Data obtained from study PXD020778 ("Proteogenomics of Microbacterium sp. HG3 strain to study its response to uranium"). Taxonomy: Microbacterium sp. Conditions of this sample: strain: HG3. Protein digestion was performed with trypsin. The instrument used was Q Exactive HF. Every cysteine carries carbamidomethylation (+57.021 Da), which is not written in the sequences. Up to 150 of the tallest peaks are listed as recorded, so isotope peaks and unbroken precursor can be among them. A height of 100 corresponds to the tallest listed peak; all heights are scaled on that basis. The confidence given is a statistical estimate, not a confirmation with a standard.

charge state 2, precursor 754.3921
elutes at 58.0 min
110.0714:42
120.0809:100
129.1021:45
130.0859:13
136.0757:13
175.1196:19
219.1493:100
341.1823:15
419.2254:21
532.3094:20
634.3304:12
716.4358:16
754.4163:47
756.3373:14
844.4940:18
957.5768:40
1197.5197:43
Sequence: TTNSM(ox)IQAILSGQK (high, 90%)
PTMs: oxidation on M5; Chemical formula: C62H110N18O23S; Error: -1.0 ppm; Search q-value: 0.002
Peaks accounted for: 129.10 y1-H2O, 130.09 y1-NH3, 419.23 y4, 532.31 y5, 716.44 y7, 844.49 y8, 957.58 y9